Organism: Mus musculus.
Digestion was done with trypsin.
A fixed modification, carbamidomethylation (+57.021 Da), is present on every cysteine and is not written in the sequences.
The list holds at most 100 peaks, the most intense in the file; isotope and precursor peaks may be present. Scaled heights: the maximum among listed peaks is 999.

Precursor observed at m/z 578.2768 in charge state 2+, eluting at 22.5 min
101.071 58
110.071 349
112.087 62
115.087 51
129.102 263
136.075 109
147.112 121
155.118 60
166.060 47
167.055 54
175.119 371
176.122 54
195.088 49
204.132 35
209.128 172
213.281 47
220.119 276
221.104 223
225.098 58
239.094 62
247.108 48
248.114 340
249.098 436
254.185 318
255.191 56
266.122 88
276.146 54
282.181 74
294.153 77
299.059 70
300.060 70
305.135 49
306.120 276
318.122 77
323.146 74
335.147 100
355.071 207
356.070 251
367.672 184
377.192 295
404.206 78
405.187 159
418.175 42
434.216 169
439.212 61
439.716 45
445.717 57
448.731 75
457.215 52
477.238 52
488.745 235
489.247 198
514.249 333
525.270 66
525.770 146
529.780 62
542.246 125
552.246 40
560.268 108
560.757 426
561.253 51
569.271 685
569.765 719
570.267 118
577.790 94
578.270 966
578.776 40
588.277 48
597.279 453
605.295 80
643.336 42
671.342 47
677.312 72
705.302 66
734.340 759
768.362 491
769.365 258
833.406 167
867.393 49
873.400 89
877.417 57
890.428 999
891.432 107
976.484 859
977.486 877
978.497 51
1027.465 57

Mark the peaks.
y1 +R: 175.119
y2 +C: 335.147
y3 +V: 434.216
y4 +Y: 597.279
y5 +H: 734.340
y5(2+): 367.672
y6 +V: 833.406
y7 +G: 890.428
y7(2+): 445.717
y8(2+) +H: 514.249
b2 +QH: 266.122
b3 +G: 323.146
y2-NH3: 318.122
y7-NH3: 873.400
b2-H2O: 248.114
b2-NH3: 249.098
b3-H2O: 305.135
b3-NH3: 306.120
b4-H2O: 404.206
b4-NH3: 405.187
b5-NH3: 542.246
b6-NH3: 705.302
a1: 101.071
precursor-H2O(2+): 569.271
precursor-NH3(2+): 569.765
int. HG: 195.088
int. HGV: 294.153
int. GVHY: 457.215
imm H: 110.071
imm R-NH3: 112.087
imm Y: 136.075
y1 iso1: 176.122
precursor-NH3(2+) iso1: 570.267
y7 iso1: 891.432

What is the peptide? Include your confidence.
QHGVHYVCR
Match probability: 99%

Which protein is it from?
Tapasin (Tapbp, Q9R233), residues 378 to 386.